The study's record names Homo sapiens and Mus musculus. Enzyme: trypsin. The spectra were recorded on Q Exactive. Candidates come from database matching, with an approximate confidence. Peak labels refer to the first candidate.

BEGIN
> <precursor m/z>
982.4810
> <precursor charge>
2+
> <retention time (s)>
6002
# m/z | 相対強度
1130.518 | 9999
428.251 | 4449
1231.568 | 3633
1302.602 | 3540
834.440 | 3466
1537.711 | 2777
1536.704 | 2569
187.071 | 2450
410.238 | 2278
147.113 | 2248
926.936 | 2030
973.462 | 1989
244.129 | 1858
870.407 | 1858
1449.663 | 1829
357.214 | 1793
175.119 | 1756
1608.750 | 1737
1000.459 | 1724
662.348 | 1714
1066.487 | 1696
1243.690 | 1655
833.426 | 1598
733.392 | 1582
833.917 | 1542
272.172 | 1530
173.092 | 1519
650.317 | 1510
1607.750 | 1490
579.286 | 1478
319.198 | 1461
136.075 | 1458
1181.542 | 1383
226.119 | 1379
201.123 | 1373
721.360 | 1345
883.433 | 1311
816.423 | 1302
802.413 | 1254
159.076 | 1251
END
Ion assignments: 147.11 y1 +K; 319.20 y3 +TA; 579.29 y5 +ME; 650.32 y6 +A; 870.41 y8 +GY; 1130.52 y10 +PY; 1231.57 y11 +T; 1302.60 y12 +A; 1449.66 y13 +F; 1536.70 y14 +S; 1607.75 y15 +A; 357.21 b3 +LDK; 428.25 b4 +A; 662.35 b6 +SF; 733.39 b7 +A; 834.44 b8 +T; 410.24 b4-H2O; 816.42 b8-H2O; 201.12 a2; 973.46 p-H2O^2; 159.08 internal AS; 173.09 internal AT; 244.13 internal DK; 136.08 Y immonium; 1537.71 y14+i; 1608.75 y15+i
Proposed sequence: LDKASFATPYGYAMETAK
Confidence: 0.99
Other contenders: n/a
PTMs: none
Chemical formula: C89H134N20O28S
Calculated mass: 1962.9397 Da
Precursor mass error: +3.9 ppm
Explained intensity: 73%
Bond coverage: 11 of 17
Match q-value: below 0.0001